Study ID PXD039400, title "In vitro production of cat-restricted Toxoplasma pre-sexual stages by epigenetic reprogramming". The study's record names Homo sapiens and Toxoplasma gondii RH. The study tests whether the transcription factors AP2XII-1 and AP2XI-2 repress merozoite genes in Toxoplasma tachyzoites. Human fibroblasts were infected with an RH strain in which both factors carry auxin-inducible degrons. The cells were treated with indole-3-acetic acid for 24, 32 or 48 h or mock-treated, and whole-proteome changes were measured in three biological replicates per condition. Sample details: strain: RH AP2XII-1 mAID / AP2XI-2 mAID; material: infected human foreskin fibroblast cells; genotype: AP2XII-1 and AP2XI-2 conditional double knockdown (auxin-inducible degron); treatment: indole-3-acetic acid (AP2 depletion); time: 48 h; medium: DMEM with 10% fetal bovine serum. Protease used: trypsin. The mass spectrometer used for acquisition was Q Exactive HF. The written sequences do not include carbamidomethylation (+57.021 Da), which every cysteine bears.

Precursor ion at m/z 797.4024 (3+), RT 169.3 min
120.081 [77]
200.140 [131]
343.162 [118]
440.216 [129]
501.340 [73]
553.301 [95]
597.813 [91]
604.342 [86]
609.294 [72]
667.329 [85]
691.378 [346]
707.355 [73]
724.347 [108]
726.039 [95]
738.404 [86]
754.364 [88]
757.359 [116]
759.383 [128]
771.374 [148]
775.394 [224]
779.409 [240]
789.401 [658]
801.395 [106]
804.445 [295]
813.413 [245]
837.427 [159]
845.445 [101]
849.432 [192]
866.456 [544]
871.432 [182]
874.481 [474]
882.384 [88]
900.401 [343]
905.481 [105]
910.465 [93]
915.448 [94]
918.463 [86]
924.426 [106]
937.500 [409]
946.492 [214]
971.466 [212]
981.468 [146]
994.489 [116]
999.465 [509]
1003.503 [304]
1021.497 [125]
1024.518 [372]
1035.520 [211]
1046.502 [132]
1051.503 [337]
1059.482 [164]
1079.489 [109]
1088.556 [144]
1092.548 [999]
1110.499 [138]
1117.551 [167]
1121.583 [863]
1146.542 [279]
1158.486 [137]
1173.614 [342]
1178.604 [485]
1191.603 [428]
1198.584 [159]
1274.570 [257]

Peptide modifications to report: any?
Modifications to report: none.

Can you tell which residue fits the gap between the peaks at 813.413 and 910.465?
The gap equals 97.052 and corresponds to proline (P), which has a residue mass of 97.053.

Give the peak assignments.
ion	m/z
y10	1121.583
y16 2+	789.401
y7	866.456
y11	1178.604
y8	937.500
y9	1024.518
b7	813.413
y7-NH3	849.432
a2	200.140
b4	440.216
y22 3+	759.383
b10-NH3	1021.497
b3	343.162
b5	553.301
b8	910.465
y4	501.340

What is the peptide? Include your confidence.
NIDPLPYPAGSSGPSASYDLIQK
P(correct): 99%